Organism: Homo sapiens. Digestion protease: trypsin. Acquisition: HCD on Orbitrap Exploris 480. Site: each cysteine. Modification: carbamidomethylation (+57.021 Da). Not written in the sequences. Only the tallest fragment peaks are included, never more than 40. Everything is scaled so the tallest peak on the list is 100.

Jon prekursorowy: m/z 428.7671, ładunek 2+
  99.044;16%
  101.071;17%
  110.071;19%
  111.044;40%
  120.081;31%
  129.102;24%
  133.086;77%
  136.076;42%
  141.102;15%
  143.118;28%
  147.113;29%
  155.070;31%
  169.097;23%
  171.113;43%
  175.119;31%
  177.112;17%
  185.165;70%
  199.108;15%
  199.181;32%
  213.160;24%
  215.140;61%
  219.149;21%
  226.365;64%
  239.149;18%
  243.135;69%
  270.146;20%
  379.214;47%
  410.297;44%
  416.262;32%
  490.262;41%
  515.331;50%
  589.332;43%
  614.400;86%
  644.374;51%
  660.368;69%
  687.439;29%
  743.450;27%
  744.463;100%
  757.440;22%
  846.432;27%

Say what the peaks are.
y1 +R	175.119
y4 +AGL	416.262
y5 +V	515.331
y6 +V	614.400
y7 +E	743.450
b2 +LE	243.135
a2	215.140

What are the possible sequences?
LEVVAGLR (confident)

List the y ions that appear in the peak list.
y1, y4, y5, y6 and y7.

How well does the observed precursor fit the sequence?
The calculated m/z equals 428.7662; accordingly, the error equals +2.2 ppm.